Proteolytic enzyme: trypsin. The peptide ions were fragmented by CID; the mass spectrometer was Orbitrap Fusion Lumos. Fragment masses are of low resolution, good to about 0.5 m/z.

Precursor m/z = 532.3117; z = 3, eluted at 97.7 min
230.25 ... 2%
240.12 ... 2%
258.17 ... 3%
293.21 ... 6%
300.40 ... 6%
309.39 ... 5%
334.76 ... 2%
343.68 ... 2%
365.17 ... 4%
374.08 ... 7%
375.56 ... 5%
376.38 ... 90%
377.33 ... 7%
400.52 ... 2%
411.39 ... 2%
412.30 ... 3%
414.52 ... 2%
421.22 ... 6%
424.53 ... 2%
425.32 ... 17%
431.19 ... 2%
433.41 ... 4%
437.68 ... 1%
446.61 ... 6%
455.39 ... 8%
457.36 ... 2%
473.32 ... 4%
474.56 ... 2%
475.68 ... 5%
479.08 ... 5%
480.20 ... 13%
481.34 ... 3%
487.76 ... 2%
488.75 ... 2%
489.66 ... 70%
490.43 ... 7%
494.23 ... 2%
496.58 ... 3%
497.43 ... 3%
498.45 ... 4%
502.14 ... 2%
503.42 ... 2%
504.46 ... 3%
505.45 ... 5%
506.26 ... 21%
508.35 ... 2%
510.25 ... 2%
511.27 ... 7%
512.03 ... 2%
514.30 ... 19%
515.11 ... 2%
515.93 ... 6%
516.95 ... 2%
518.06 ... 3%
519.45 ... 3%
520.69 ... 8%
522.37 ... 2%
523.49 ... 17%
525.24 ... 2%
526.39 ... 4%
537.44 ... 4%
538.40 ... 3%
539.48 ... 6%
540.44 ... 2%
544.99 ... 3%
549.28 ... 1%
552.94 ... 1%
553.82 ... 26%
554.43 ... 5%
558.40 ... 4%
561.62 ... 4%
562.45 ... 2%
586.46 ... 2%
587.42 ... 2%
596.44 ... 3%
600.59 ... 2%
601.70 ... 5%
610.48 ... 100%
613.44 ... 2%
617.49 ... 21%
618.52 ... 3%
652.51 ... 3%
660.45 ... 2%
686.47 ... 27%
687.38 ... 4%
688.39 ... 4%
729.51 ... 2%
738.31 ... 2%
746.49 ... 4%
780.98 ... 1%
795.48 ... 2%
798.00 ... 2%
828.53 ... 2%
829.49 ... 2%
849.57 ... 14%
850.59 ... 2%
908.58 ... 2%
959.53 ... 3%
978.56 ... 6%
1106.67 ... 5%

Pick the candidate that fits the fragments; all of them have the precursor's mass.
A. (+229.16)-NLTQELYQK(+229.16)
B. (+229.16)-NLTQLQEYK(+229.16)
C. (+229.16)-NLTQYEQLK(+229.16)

C. Matched fragment ions of the b and y series: 8 for A, 8 for B and 14 for C.

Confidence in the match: confident
Peak identities: 376.38 -> y1 +K(+229.16), 617.49 -> y3 +QL, 746.49 -> y4 +E, 455.39 -> y5^2 +Y, 519.45 -> y6^2 +Q, 457.36 -> b2 +(+229.16)-NL, 558.40 -> b3 +T, 686.47 -> b4 +Q, 849.57 -> b5 +Y, 425.32 -> b5^2, 978.56 -> b6 +E, 489.66 -> b6^2, 1106.67 -> b7 +Q, 553.82 -> b7^2, 610.48 -> b8^2 +L, 377.33 -> y1+i, 618.52 -> y3+i, 687.38 -> b4+i, 850.59 -> b5+i